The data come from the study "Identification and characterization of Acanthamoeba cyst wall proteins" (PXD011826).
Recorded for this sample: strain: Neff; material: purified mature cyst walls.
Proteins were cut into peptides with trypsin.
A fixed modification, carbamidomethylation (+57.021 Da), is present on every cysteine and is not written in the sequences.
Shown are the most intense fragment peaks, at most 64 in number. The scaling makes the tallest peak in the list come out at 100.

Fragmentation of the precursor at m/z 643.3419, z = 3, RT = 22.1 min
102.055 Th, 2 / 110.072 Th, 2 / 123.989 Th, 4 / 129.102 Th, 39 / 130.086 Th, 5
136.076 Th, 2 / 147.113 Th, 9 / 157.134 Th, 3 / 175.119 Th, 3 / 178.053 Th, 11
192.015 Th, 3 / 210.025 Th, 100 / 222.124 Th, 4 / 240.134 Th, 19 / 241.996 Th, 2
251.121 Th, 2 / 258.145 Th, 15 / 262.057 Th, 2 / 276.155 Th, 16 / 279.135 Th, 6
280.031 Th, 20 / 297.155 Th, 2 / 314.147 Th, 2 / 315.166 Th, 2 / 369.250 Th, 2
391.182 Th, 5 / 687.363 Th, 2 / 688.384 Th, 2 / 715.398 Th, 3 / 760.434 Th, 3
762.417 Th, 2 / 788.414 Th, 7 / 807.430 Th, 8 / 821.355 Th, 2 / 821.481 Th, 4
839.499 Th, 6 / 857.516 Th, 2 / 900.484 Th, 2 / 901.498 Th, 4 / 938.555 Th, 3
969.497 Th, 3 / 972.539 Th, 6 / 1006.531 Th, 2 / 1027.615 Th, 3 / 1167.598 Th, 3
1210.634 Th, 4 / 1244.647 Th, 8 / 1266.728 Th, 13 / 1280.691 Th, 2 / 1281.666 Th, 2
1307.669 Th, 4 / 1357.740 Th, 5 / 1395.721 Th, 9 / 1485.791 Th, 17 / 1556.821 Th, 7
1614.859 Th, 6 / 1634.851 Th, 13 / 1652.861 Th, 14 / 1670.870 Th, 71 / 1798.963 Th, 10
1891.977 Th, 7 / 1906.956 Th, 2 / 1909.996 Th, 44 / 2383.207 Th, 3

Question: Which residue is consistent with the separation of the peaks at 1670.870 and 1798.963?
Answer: Difference 128.093, in line with lysine (K) (residue mass 128.095).

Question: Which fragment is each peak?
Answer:
  102.06 a1
  129.10 y1-H2O
  130.09 y1-NH3
  147.11 y1
  240.13 b2-H2O
  258.15 b2
  276.16 y2
  297.16 b3-H2O
  315.17 b3
  391.18 y3
  807.43 y16^2
  1244.65 y11
  1307.67 b14-H2O
  1357.74 y12
  1485.79 y14
  1556.82 y15
  1634.85 b17-H2O
  1652.86 b17
  1670.87 y17
  1798.96 y18

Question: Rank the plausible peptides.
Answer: EKGGAGALGADRIEVIDEK - firm

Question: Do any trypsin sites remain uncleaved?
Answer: Number missed: 2, directly after K2 and R12.